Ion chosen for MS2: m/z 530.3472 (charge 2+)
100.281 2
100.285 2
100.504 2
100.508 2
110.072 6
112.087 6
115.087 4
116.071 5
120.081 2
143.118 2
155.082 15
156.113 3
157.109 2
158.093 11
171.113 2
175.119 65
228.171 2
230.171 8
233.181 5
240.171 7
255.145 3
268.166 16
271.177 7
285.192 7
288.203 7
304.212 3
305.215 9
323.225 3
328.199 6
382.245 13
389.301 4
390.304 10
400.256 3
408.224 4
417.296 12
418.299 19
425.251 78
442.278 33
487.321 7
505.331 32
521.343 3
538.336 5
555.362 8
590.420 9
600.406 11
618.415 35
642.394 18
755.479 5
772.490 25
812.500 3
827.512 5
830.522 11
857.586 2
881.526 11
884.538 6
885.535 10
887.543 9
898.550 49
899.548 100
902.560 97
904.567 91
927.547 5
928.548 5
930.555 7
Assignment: (tmtpro)-ISLPGIR (moderate, 75%); (tmtpro)-LSLPGLR (very low, 20%)
Peak identities for the leading candidate:
425.251,y4-NH3
175.119,y1
618.415,b3
442.278,y4
505.331,b2
772.490,b5
418.299,b1
642.394,y6
268.166,LPG internal
155.082,PG internal
158.093,y1-NH3
600.406,b3-H2O
390.304,a1
590.420,a3
305.215,intact tag
555.362,y5
487.321,b2-H2O
271.177,y2-NH3
288.203,y2
112.087,imm(R-NH3)
328.199,y3-NH3
538.336,y5-NH3
521.343,parent-H2O²⁺
171.113,GI internal
157.109,y1-H2O
143.118,GI-CO internal

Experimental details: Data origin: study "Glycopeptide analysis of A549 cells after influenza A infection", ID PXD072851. Recorded for this sample: organism: Homo sapiens; influenza A virus; strain: A549; material: cells; fraction: F14. The peptides come from proteins digested with trypsin. MS2 fragmentation method: HCD.